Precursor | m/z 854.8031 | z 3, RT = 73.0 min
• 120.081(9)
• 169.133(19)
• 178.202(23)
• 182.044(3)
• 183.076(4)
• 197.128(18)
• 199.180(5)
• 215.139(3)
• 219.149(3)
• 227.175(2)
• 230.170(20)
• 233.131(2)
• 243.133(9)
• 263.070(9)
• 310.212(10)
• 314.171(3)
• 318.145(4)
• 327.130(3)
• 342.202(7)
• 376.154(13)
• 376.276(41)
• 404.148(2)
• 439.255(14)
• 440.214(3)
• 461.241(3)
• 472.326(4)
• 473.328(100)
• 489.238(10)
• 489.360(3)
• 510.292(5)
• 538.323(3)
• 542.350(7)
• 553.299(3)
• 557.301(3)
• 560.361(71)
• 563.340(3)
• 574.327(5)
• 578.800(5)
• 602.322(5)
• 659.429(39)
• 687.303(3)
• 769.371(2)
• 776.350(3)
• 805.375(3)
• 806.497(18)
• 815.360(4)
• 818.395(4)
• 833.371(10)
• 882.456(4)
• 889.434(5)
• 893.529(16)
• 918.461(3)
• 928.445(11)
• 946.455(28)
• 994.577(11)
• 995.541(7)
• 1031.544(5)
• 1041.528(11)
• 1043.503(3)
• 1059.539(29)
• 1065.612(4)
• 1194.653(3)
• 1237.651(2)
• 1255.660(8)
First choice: LIDM[+15.9949]LSEAGLPVIEATSFVSPK[+229.1629]
Estimated confidence: 99%
Modified residues: oxidation on M4 and a TMT 6/10/11-plex tag on K22; Elemental formula: C113[13C]4H193N24[15N]O36S; Matched intensity: 86%; Bonds covered: 18 of 21; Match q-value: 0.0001; Source protein: Hydroxymethylglutaryl-CoA lyase, mitochondrial (Hmgcl, P38060); Residues: 59-80; Organism: Mus musculus; Observed mass: 2561.387 Da; Residues the ladder does not order: S6-E7, P11-V12
Peaks accounted for: 376.276: y1; 473.328: y2; 560.361: y3; 659.429: y4; 806.497: y5; 893.529: y6; 994.577: y7; 1065.612: y8; 1194.653: y9; 227.175: b2; 342.202: b3; 489.238: b4; 602.322: b5; 818.395: b7; 889.434: b8; 946.455: b9; 1059.539: b10; 1255.660: b12; 542.350: y3-H2O; 538.323: b5-CH4SO; 882.456: b9-CH4SO; 928.445: b9-H2O; 995.541: b10-CH4SO; 1041.528: b10-H2O; 1237.651: b12-H2O; 199.180: a2; 461.241: a4; 574.327: a5; 918.461: a9; 1031.544: a10; 169.133: int(PV-CO); 197.128: int(PV); 215.139: int(IE-CO); 243.133: int(IE); 263.070: int(DM[+15.9949]); 310.212: int(LPV); 314.171: int(IEA); 376.154: int(IDM[+15.9949]); 439.255: int(PVIE); 510.292: int(PVIEA); 120.081: imm F; 230.170: intact tag

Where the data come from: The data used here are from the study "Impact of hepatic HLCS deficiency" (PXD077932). Sample origin: Mus musculus. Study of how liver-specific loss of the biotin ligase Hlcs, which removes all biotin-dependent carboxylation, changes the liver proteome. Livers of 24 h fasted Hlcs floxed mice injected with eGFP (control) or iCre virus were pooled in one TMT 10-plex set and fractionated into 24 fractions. Digested with trypsin. Setup: Orbitrap Fusion Lumos, HCD.